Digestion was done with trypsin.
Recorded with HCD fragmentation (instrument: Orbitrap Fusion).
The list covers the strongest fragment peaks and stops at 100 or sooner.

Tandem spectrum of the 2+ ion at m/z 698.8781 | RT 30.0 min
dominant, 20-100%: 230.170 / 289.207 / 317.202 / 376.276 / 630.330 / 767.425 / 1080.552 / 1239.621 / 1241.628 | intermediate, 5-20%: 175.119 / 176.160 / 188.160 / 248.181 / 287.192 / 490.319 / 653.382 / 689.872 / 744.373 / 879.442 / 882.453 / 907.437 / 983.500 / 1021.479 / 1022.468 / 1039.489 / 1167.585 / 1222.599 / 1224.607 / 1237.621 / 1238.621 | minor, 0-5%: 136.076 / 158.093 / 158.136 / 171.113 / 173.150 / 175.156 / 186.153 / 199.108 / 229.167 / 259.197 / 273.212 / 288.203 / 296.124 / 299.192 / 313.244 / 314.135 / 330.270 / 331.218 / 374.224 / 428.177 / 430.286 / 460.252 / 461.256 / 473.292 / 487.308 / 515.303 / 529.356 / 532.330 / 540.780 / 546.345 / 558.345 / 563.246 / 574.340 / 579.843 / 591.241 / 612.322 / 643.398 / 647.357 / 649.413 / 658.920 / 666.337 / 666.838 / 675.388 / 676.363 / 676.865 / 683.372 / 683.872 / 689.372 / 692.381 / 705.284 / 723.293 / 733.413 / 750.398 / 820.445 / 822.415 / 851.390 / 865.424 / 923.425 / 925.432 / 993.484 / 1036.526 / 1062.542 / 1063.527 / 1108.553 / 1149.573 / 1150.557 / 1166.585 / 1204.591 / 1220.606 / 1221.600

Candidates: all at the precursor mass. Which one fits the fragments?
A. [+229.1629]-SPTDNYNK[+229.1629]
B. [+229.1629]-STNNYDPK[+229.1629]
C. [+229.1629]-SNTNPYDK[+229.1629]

A, namely [+229.1629]-SPTDNYNK[+229.1629].

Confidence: high
Peak annotations:
136.08	imm. Y
171.11	int(PT-CO)
199.11	int(PT)
230.17	whole tag
289.21	a1
296.12	int(PTD-H2O)
314.14	int(PTD)
317.20	b1
376.28	y1
428.18	int(PTDN)
473.29	y2-NH3
487.31	a3
490.32	y2
515.30	b3
540.78	y7++
591.24	int(PTDNY)
612.32	b4-H2O
630.33	b4
653.38	y3
689.87	prec-H2O++
705.28	int(PTDNYN)
744.37	b5
750.40	y4-NH3
767.43	y4
865.42	y5-NH3
879.44	a6
882.45	y5
907.44	b6
983.50	y6
993.48	a7
1021.48	b7
1062.54	y7-H2O
1063.53	y7-NH3
1080.55	y7